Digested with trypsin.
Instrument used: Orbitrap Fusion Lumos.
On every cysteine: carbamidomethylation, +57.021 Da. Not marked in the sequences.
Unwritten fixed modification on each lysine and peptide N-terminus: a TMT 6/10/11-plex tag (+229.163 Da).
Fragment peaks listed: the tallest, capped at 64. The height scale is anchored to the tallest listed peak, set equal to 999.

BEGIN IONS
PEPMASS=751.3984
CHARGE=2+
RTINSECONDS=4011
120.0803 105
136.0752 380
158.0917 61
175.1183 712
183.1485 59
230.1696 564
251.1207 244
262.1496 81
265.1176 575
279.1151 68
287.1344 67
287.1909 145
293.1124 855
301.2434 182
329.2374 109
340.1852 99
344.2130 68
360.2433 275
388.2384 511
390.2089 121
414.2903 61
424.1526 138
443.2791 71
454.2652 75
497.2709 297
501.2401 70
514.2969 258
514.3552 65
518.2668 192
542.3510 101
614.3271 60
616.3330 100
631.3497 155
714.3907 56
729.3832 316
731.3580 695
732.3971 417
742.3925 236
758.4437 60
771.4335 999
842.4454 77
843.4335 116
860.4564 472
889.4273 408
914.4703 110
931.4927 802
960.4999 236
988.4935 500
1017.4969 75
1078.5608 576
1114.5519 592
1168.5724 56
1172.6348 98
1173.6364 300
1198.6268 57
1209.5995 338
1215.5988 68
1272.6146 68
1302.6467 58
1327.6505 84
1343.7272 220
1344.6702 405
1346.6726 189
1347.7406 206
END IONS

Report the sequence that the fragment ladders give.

Precursor m/z 751.3984, charge 2+, neutral mass 1500.782 Da.

y-ion ladder, read starting at the C-terminus, from H2O plus a proton (19.018):
y1 175.1183: +156.1005 = R
y? 514.2969: +339.1786 = a gap of unknown composition
y? 771.4335: +257.1366 = possibly R + T (order not shown)
y? 1017.4969: +246.0634 = possibly D + M (order not shown)
y? 1114.5519: +97.0550 = P
y? 1215.5988: +101.0469 = T
Intact peptide (MH+) less the final y ion: 286.19 = G with the terminal +229.16

b-ion ladder, read starting at the N-terminus, from a single proton (1.007):
b1 287.1909: +286.1836 = G with the terminal +229.16
b2 388.2384: +101.0475 = T
b4 616.3330: +228.0946 = possibly D + L/I, or E + V, or M + P, or N + N (order not shown)
b5 731.3580: +115.0250 = D
b7 889.4273: +158.0693 = possibly A + S, or G + T (order not shown)
b8 988.4935: +99.0662 = V
b10 1198.6268: +210.1333 = possibly L/I + P (order not shown)
Delta (MH+ - H2O - last b): 285.15 = possibly E + R, or V + W (order not shown)

From b 616.3330, y 1017.4969 and the neutral mass: 131.03 = M
From b 1198.6268, y 175.1183 and the neutral mass: 129.05 = E

So far the sequence reads GTPMD[158.0693 Da]V[210.1333 Da]ER, with masses in place of the unread parts.

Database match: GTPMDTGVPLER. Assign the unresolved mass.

158.0693 = TG (calculated 158.069)
210.1333 = PL (calculated 210.137)
Calculated mass 1500.781 Da; observed 1500.782 Da.

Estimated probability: 99%
Identified fragments:
175.12 → y1
514.30 → y4
771.43 → y7
1017.50 → y9
1114.55 → y10
1215.60 → y11
287.19 → b1
388.24 → b2
616.33 → b4
731.36 → b5
889.43 → b7
988.49 → b8
1198.63 → b10
158.09 → y1-NH3
287.13 → y2-NH3
497.27 → y4-NH3
360.24 → a2
960.50 → a8
742.39 → prec-H2O++
340.19 → PLE internal
230.17 → whole tag